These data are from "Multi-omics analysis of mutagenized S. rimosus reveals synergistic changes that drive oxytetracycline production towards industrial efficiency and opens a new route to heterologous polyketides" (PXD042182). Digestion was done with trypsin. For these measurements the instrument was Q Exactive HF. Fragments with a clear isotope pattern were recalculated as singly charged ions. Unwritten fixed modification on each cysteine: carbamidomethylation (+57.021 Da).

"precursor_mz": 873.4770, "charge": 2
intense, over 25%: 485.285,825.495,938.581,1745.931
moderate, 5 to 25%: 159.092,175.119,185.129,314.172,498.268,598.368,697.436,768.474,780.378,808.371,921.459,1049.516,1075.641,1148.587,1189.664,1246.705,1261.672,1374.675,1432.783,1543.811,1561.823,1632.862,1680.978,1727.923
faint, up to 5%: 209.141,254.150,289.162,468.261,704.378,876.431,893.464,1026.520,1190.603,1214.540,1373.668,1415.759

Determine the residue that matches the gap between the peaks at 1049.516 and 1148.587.
The difference is 99.071, which corresponds to valine (V), residue mass 99.068.

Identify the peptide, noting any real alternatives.
- IAEWGNHLGAVLPVGGR - confident, 99%

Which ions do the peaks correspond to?
159.092	Imm-W
175.119	y1
185.129	b2
254.150	PVG internal
289.162	y3
314.172	b3
468.261	y5-NH3
485.285	y5
598.368	y6
697.436	y7
768.474	y8
780.378	a7
808.371	b7
825.495	y9
893.464	a8
921.459	b8
938.581	y10
1049.516	b10
1075.641	y11
1148.587	b11
1246.705	y13
1261.672	b12
1415.759	y14-NH3
1432.783	y14
1543.811	y15-H2O
1561.823	y15
1632.862	y16

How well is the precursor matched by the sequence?
Calc. m/z 873.4759, error +1.2 ppm.

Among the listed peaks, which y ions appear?
y1, y3, y5, y6, y7, y8, y9, y10, y11, y13, y14, y15 and y16.

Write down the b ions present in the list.
b2, b3, b7, b8, b10, b11 and b12.